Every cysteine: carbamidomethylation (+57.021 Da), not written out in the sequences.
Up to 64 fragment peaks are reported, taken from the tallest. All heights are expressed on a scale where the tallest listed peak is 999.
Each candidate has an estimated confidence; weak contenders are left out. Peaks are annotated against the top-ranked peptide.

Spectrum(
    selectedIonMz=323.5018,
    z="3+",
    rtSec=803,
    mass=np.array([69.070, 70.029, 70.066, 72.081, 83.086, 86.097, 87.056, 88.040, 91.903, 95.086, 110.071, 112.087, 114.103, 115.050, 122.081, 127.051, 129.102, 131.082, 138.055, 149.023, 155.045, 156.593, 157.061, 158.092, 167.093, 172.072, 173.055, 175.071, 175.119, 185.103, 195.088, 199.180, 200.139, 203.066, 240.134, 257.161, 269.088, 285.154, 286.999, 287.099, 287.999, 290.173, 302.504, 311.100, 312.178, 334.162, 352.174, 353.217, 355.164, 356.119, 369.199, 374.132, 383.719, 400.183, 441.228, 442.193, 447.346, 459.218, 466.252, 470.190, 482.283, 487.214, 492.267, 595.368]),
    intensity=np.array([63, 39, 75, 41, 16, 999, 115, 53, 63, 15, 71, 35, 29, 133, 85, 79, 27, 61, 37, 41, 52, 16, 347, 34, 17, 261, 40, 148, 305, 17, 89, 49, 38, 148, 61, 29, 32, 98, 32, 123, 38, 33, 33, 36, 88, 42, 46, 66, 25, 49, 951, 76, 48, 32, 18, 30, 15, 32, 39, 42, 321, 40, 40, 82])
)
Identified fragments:
immonium L/I: 86.097
immonium N: 87.056
immonium D: 88.040
immonium H: 110.071
immonium R-NH3: 112.087
y2^2+: 156.593
y1-NH3: 158.092
internal GH-CO: 167.093
internal GN: 172.072
internal DG: 173.055
a2: 175.071
y1: 175.119
y3^2+: 185.103
internal GH: 195.088
b2: 203.066
internal GNL: 285.154
internal DGN: 287.099
y2: 312.178
y3-NH3: 352.174
b4-H2O: 356.119
y3: 369.199
b4: 374.132
y7^2+: 383.719
internal DGNL: 400.183
y8^2+: 441.228
a5: 459.218
b5-NH3: 470.190
y4: 482.283
b5: 487.214
y5: 595.368
First choice: SDGNLIGHR
Probability: 99%
Modifications: none
Chemical formula: C39H65N15O14
Calculated monoisotopic mass: 967.4835 Da
Error: +0.0 ppm
Protein match: Zinc finger and BTB domain-containing protein 43 (ZBTB43, O43298)
Taxon: Homo sapiens
Measured neutral mass: 967.484 Da

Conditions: The sample was sourced from Homo sapiens. Cleaved with trypsin. Fragmentation | HCD.